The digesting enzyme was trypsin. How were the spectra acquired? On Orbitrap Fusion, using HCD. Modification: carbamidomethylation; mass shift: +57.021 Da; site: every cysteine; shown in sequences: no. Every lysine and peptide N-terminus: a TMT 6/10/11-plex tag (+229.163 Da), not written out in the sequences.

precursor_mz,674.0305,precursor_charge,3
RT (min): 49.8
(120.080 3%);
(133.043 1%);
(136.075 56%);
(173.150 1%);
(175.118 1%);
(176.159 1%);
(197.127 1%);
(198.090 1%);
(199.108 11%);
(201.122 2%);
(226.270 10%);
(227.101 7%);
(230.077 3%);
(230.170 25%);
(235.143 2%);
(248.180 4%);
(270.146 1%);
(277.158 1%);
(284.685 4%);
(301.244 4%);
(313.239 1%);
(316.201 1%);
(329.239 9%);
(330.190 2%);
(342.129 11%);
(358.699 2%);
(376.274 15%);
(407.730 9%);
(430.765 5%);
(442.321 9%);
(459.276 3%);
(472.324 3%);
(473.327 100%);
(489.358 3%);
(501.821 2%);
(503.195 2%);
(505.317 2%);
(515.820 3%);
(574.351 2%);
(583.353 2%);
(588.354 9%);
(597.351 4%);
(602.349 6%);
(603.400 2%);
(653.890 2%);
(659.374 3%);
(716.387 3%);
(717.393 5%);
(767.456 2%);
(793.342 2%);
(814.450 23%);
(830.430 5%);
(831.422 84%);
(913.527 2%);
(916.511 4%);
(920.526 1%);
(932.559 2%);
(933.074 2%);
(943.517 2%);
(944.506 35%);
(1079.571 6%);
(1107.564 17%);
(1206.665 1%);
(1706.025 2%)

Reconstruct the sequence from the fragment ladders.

Precursor m/z 674.0305, charge 3+, neutral mass 2019.070 Da.

y ladder as read from the C-terminus, with water plus a proton (19.018) as the base:
y1 376.274: +357.256 = K(+229.16)
y2 473.327: +97.053 = P
y3 588.354: +115.027 = D
y4 717.393: +129.039 = E
y5 814.450: +97.057 = P
y6 913.527: +99.077 = V
Subtracting the last y ion from MH+: 1106.55 = a stretch that the mass alone does not identify

b ladder from the N-terminus, baseline proton = 1.007:
b1 329.239: +328.232 = V with the terminal +229.16
b2 442.321: +113.082 = L/I
b3 602.349: +160.028 = C(+57.02)
b4 659.374: +57.025 = G
b5 716.387: +57.013 = G
b6 831.422: +115.035 = D
b7 944.506: +113.084 = L/I
b8 1107.564: +163.058 = Y

So the match is VLCGGDIYVPEDPK, and its mass works out to 2019.075 Da. Caveat: nothing in these steps tells L from I.

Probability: 99%
Fragment matches: 473.327 is y2, 831.422 is b6, 136.075 is immonium Y, 944.506 is b7, 230.170 is intact tag, 814.450 is y5, 1107.564 is b8, 376.274 is y1, 199.108 is internal PE-CO, 342.129 is internal PED, 329.239 is b1, 407.730 is y5 2+, 588.354 is y3, 442.321 is b2, 227.101 is internal PE, 602.349 is b3, 1079.571 is a8, 717.393 is y4, 916.511 is a7, 301.244 is a1, 230.077 is internal GGD, 716.387 is b5, 659.374 is b4, 913.527 is y6, 574.351 is a3, 133.043 is immonium C(cam), 197.127 is internal VP